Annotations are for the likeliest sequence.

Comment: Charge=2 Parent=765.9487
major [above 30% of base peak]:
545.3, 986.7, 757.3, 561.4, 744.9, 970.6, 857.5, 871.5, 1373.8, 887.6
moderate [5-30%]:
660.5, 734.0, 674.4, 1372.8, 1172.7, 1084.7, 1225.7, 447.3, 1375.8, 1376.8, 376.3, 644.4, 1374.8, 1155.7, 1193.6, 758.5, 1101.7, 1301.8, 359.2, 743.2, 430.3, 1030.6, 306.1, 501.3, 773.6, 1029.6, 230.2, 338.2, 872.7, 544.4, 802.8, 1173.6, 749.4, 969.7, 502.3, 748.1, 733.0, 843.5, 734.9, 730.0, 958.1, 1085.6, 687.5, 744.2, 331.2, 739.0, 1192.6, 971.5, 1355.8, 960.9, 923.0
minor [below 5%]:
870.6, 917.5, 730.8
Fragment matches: 376.3 = y1+ +K[TMT6plex], 447.3 = y2+ +A, 561.4 = y3+ +N, 660.5 = y4+ +V, 773.6 = y5+ +L, 887.6 = y6+ +N, 986.7 = y7+ +V, 1101.7 = y8+ +D, 1172.7 = y9+ +A, 359.2 = b1+ +[TMT6plex]-Q[Deamidated], 430.3 = b2+ +A, 545.3 = b3+ +D, 644.4 = b4+ +V, 758.5 = b5+ +N, 871.5 = b6+ +L, 970.6 = b7+ +V, 1084.7 = b8+ +N, 544.4 = y3-NH3+, 870.6 = y6-NH3+, 969.7 = y7-NH3+, 331.2 = a1+, 843.5 = a6+, 1155.7 = b9+ or y9-NH3+, 757.3 = precursor-H2O++, 971.5 = b7+ isotope, 1085.6 = b8+ isotope, 1173.6 = y9+ isotope
Possible identities:
- [TMT6plex]-Q[Deamidated]ADVNLVNAK[TMT6plex], near certain, 99%
Modified residues: a TMT 6/10/11-plex tag on the N-terminus, deamidation on Q1 and a TMT 6/10/11-plex tag on K10
Error: +0.6 ppm
Backbone bonds with an ion: 9 of 9
Stretches of unproven order: none

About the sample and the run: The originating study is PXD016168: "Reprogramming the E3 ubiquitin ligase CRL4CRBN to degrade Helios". Species sampled: Homo sapiens. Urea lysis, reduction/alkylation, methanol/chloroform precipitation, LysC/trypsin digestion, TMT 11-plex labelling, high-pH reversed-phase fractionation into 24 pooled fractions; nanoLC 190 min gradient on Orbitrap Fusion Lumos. Sample details: run type: fraction series; strain: Jurkat; material: cells; health: T-cell acute lymphoblastic leukemia cell line; time: 4 hours; tmt channels: vehicle (DMSO) x3, ALV1 1 µM, ALV2 1 µM; fraction: 10. Proteins were subjected to digestion with trypsin. For these measurements the instrument was Orbitrap Fusion Lumos and fragmentation was done by CID. MS2 resolution: low (0.5 m/z tolerance).